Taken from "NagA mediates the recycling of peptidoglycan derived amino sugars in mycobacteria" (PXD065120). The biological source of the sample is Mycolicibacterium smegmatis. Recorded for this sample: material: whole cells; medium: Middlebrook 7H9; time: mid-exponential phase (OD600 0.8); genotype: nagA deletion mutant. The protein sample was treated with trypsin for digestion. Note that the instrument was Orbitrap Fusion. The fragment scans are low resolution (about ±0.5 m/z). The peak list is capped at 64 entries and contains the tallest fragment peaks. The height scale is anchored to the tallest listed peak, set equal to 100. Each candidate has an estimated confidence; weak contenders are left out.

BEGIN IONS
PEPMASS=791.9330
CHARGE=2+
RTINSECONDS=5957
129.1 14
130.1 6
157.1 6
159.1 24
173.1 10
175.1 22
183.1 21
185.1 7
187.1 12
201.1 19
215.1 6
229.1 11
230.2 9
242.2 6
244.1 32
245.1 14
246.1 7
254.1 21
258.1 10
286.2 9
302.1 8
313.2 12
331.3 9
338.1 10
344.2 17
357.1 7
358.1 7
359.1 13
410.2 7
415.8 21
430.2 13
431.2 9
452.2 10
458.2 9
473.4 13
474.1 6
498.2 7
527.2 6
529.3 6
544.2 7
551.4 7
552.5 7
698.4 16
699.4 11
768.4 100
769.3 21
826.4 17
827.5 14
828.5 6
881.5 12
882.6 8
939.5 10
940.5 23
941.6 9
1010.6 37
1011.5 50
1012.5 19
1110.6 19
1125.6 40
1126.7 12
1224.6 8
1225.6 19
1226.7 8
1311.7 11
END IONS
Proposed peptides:
1. VTAWDELPAAVALAR [confident]
PTMs: none; Molecular formula: C72H115N19O21; Mass error: -0.0 ppm; From protein: D-alanine--D-alanine ligase (ddl, A0QUZ7); Residues: 207-221
Peak labels:
175.1,y1
246.1,y2
359.1,y3
430.2,y4
529.3,y5
768.4,y8
881.5,y9
1010.6,y10
1125.6,y11
1311.7,y12
201.1,b2
458.2,b4
1224.6,b12
157.1,y1-18
229.1,y2-17
183.1,b2-18
254.1,b3-18
173.1,a2
244.1,a3
159.1,Imm-W
769.3,y8 isotope
882.6,y9 isotope
1126.7,y11 isotope